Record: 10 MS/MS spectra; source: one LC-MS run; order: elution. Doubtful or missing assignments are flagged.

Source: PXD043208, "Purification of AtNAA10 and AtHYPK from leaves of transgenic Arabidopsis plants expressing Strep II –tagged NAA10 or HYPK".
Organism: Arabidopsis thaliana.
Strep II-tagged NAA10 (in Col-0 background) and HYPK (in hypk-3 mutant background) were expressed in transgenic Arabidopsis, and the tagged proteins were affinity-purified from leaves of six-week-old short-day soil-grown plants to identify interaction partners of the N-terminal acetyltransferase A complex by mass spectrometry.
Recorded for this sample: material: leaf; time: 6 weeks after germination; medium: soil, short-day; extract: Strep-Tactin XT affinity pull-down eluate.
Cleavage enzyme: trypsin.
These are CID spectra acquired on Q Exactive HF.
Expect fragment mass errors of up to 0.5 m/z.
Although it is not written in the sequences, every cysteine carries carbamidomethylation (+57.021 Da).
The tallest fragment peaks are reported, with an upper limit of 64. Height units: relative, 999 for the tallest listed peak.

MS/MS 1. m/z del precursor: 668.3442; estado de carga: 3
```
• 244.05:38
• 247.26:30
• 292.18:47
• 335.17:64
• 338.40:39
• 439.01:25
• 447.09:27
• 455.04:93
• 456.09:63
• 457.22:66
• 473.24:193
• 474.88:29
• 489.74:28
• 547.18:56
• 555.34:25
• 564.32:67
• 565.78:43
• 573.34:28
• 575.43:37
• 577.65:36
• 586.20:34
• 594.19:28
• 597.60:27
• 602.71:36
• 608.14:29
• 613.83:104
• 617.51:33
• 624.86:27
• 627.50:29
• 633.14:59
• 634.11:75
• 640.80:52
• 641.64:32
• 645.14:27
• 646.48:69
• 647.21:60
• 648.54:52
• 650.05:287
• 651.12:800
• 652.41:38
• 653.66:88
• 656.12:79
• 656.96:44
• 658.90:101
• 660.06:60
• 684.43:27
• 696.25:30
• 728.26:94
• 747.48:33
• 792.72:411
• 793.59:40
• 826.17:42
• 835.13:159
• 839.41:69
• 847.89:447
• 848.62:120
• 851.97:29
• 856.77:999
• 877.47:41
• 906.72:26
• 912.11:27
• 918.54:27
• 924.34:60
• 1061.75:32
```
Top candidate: YKQEDIVLRGHSIECR
Probability correct: 99%
Mods: only the fixed ones
Chemical formula: C85H139N27O27S
Bond coverage: 6 of 15
Residues the ladder does not order: Y1-K2, D5-I6, V7-R9, G10-E14, C15-R16
Interpreted peaks: 335.17 (y2 +CR), 613.83 (y10(2+)), 728.26 (y12(2+) +DI), 792.72 (y13(2+) +E), 856.77 (y14(2+) +Q), 292.18 (b2 +YK), 573.34 (b9(2+)), 835.13 (b14(2+)), 847.89 (y14-H2O(2+) or y14-NH3(2+))

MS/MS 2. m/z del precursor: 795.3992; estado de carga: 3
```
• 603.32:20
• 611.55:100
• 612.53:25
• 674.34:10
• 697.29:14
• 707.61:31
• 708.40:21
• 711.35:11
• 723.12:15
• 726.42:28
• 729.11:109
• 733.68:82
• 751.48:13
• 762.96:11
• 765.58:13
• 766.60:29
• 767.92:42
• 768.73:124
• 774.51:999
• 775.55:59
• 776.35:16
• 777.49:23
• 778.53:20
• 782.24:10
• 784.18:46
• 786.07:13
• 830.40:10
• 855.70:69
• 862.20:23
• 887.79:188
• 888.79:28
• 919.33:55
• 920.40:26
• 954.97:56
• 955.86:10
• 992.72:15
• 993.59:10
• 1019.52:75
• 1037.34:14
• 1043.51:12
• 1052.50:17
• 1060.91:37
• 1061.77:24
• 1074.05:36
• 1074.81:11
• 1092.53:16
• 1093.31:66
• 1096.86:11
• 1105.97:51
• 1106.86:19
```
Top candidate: SLM[Oxidation]EANKEFLGRHEDSLVHR
Probability correct: 99%
Mods: oxidation on M3
Chemical formula: C101H162N32O33S
Bond coverage: 7 of 19
Residues the ladder does not order: S1-L2, M3-N6, K7-E8, F9-L10, G11-H13, S16-R20
Interpreted peaks: 611.55 (y5), 726.42 (y6 +D), 855.70 (y7 +E), 603.32 (y10(2+) +GRH), 733.68 (y12(2+) +FL), 862.20 (y14(2+) +KE), 729.11 (y18(3+)), 887.79 (b15(2+)), 612.53 (y5 isotope)

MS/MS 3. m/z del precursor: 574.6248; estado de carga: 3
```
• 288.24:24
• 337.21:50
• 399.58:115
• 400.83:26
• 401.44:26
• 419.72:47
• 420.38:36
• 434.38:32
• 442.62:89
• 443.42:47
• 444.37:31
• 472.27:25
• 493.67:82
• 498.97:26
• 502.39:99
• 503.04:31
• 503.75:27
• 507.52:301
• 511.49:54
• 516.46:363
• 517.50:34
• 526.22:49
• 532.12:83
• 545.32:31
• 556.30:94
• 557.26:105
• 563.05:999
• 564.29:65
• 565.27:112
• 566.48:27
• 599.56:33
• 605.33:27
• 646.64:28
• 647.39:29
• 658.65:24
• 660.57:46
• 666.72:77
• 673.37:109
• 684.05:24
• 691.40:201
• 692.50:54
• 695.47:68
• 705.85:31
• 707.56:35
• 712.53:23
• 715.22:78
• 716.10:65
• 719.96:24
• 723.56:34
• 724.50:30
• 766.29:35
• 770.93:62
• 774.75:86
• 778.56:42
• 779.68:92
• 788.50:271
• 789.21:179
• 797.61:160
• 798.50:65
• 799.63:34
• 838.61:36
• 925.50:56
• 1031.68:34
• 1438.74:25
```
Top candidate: FQDRLHSFPYFHK
Probability correct: 99%
Mods: none
Chemical formula: C83H112N22O19
Bond coverage: 6 of 12
Residues the ladder does not order: F1-L5, Y10-F11, H12-K13
Interpreted peaks: 691.40 (y5), 838.61 (y6 +F), 419.72 (y6(2+)), 925.50 (y7 +S), 532.12 (y8(2+) +H), 797.61 (b6), 399.58 (b6(2+)), 442.62 (b7(2+) +S), 1031.68 (b8 +F), 516.46 (b8(2+)), 565.27 (b9(2+) +P), 1438.74 (b11 +YF), 719.96 (b11(2+)), 673.37 (y5-H2O), 507.52 (b8-H2O(2+)), 692.50 (y5 isotope), 798.50 (b6 isotope)

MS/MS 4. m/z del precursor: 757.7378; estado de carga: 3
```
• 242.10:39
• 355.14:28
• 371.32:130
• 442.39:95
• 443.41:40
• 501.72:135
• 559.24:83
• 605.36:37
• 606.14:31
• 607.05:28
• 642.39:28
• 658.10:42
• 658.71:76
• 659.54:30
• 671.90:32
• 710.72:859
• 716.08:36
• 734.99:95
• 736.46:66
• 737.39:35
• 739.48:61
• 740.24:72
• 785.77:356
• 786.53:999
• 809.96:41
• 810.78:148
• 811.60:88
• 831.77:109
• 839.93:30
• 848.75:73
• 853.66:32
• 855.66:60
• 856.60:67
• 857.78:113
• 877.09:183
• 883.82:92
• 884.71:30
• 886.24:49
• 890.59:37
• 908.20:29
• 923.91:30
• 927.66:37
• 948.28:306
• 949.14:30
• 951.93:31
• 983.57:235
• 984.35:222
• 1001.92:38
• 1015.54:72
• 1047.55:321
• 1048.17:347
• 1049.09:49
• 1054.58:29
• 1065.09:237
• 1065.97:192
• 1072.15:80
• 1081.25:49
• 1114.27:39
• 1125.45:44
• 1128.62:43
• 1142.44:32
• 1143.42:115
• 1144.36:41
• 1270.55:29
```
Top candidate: AAYAEM[Oxidation]LYILDPSKKTEAIK
Probability correct: 90%
Mods: oxidation on M6
Chemical formula: C103H167N23O32S
Bond coverage: 7 of 19
Residues the ladder does not order: Y3-A4, L7-Y8, P12-K20
Interpreted peaks: 501.72 (y9(2+)), 559.24 (y10(2+) +D), 671.90 (y12(2+) +IL), 809.96 (y14(2+) +LY), 883.82 (y15(2+) +M[Oxidation]), 948.28 (y16(2+) +E), 1065.09 (y18(2+) +YA), 710.72 (y18(3+)), 1270.55 (b11), 442.39 (y4-H2O or y12-H2O(3+)), 983.57 (y17(2+) or y9-H2O)

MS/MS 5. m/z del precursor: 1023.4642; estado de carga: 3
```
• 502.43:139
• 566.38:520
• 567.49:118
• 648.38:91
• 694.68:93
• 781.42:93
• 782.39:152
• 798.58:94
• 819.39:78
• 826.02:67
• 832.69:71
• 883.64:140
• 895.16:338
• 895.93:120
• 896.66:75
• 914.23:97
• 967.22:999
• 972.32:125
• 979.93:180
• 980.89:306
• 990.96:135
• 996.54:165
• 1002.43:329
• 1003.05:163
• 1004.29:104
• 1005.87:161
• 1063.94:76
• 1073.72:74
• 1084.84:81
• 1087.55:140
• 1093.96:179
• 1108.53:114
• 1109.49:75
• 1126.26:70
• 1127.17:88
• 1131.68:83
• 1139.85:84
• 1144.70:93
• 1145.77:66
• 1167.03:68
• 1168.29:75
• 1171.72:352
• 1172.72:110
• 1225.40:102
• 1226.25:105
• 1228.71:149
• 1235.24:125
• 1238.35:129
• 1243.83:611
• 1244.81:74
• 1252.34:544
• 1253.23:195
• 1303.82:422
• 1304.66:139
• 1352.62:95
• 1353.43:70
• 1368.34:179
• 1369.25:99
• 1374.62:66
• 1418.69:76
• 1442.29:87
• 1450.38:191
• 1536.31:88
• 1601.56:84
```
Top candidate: none found

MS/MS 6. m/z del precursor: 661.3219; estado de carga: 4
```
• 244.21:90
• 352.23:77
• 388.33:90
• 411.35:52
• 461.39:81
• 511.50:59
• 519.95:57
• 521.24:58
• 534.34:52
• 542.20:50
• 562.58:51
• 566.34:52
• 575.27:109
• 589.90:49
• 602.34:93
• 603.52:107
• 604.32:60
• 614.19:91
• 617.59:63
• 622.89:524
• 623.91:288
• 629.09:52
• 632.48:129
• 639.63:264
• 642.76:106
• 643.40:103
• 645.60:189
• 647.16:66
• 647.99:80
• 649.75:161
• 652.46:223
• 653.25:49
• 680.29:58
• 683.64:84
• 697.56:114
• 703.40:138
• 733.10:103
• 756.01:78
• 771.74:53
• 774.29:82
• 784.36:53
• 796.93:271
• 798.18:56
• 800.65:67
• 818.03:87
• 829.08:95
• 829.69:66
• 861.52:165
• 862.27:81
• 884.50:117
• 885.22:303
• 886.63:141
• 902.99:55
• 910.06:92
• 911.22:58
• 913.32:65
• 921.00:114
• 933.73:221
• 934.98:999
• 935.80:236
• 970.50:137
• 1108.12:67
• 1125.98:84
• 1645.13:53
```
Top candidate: LM[Oxidation]TAAQAAM[Oxidation]EQVYEAEYVSLHVR
Probability correct: 90%
Mods: oxidation on M2 and oxidation on M9
Chemical formula: C114H180N30O38S2
Bond coverage: 9 of 22
Residues the ladder does not order: L1-Q6, Y13-E16, Y17-L20, H21-R23
Interpreted peaks: 411.35 (y3 +HVR), 683.64 (y11(2+)), 733.10 (y12(2+) +V), 796.93 (y13(2+) +Q), 861.52 (y14(2+) +E), 934.98 (y15(2+) +M[Oxidation]), 970.50 (y16(2+) +A), 632.48 (b6), 703.40 (b7 +A), 774.29 (b8 +A), 461.39 (b9(2+) +M[Oxidation]), 589.90 (b11(2+) +EQ), 639.63 (b12(2+) +V), 885.22 (b16(2+)), 614.19 (b6-H2O)

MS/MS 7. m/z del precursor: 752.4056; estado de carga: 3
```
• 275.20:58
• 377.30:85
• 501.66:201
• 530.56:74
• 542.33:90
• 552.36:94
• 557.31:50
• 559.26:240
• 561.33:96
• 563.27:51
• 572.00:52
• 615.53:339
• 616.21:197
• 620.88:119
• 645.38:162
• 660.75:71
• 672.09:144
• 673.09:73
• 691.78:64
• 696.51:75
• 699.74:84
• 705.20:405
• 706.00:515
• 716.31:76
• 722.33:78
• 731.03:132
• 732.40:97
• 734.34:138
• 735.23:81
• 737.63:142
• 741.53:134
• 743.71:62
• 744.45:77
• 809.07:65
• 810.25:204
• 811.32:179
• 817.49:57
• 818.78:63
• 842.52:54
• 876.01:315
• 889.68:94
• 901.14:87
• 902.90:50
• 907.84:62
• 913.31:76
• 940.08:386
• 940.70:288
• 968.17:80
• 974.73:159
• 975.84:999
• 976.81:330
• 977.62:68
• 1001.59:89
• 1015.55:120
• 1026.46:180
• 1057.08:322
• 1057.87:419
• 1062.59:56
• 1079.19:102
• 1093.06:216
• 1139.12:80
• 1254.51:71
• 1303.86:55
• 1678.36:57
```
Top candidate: AAYAEMLYILDPSKKTEAIK
Probability correct: 99%
Mods: none
Chemical formula: C103H167N23O31S
Bond coverage: 11 of 19
Residues the ladder does not order: E5-M6, L7-Y8, P12-S13, T16-K20
Interpreted peaks: 561.33 (y5), 817.49 (y7 +KK), 1001.59 (y9 +PS), 501.66 (y9(2+)), 559.26 (y10(2+) +D), 615.53 (y11(2+) +L), 672.09 (y12(2+) +I), 810.25 (y14(2+) +LY), 940.08 (y16(2+) +EM), 975.84 (y17(2+) +A), 1057.08 (y18(2+) +Y), 705.20 (y18(3+)), 1093.06 (y19(2+) +A), 377.30 (b4), 913.31 (b8), 1026.46 (b9 +I), 1254.51 (b11 +LD), 744.45 (y13-H2O(2+)), 732.40 (b7-H2O), 889.68 (b16-H2O(2+)), 722.33 (a7)

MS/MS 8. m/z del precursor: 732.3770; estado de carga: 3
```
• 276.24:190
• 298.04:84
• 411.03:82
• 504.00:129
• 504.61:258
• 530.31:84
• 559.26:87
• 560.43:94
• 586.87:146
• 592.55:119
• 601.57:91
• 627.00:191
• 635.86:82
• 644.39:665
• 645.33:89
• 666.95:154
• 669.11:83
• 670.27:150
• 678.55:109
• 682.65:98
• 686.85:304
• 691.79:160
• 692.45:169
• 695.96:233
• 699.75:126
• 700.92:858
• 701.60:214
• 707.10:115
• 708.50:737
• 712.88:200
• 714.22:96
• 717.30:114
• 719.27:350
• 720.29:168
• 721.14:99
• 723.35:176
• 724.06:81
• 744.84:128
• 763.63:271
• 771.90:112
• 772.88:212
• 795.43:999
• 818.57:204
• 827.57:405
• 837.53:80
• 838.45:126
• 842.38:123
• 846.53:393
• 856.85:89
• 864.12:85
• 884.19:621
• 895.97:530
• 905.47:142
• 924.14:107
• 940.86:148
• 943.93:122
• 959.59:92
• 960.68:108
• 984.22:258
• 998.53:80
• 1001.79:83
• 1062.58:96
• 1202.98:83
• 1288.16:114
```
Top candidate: DLSLLQAQM[Oxidation]RDLSGFVETR
Probability correct: 99%
Mods: oxidation on M9
Chemical formula: C93H155N27O32S
Bond coverage: 13 of 18
Residues the ladder does not order: D1-L2, A7-R10, T18-R19
Interpreted peaks: 276.24 (y2 +TR), 708.50 (y6), 795.43 (y7 +S), 763.63 (y13(2+)), 827.57 (y14(2+) +Q), 884.19 (y15(2+) +L), 940.86 (y16(2+) +L), 984.22 (y17(2+) +S), 670.27 (b6), 586.87 (b10(2+)), 644.39 (b11(2+) +D), 700.92 (b12(2+) +L), 744.84 (b13(2+) +S), 772.88 (b14(2+) +G), 846.53 (b15(2+) +F), 895.97 (b16(2+) +V), 960.68 (b17(2+) +E), 837.53 (b15-H2O(2+))

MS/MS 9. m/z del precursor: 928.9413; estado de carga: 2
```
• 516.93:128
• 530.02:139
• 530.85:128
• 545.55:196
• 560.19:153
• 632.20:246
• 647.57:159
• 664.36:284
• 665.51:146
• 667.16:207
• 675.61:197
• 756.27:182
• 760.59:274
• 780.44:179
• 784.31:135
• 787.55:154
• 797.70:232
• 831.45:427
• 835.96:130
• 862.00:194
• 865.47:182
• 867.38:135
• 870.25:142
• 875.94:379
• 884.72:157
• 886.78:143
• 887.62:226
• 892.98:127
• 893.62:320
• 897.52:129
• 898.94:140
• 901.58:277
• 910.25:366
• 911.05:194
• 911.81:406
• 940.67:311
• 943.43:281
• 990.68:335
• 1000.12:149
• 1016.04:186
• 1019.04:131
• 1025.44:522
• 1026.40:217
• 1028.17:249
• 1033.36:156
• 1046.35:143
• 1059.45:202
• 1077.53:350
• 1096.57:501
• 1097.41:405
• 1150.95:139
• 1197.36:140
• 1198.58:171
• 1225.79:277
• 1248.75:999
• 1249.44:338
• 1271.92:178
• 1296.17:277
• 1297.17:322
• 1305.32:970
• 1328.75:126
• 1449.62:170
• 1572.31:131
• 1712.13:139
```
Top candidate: no reliable match

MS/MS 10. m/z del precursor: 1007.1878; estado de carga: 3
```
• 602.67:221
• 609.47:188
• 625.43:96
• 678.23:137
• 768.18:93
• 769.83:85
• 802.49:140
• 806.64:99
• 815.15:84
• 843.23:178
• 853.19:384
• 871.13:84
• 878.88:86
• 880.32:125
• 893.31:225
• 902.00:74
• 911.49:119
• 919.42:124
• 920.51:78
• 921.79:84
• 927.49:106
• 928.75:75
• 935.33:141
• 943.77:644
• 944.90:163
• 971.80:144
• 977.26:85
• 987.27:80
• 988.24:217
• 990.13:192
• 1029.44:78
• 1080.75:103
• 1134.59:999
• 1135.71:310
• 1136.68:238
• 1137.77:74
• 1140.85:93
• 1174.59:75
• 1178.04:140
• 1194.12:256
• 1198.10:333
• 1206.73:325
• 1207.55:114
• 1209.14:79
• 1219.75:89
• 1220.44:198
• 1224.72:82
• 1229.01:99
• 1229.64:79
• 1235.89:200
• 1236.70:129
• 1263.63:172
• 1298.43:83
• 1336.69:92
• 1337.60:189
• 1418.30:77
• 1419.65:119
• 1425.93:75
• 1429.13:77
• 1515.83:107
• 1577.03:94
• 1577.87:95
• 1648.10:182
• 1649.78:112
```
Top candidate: GQYDVALCKIDEAIAHTPTVIDLYSVK
Probability correct: 90%
Mods: only the fixed ones
Chemical formula: C135H215N33O43S
Bond coverage: 9 of 26
Residues the ladder does not order: G1-Y3, L7-D11, E12-I14, A15-H16, P18-D22, L23-K27
Interpreted peaks: 609.47 (y5), 1134.59 (y10), 1235.89 (y11 +T), 1194.12 (y21(2+)), 1229.64 (y22(2+) +A), 853.19 (y23(3+) +V), 1336.69 (y24(2+) +D), 1263.63 (b11), 1577.03 (b14 +EAI), 893.31 (b16(2+) +AH), 943.77 (b17(2+) +T), 1425.93 (y13-H2O), 1135.71 (y10 isotope), 1236.70 (y11 isotope), 1577.87 (b14 isotope)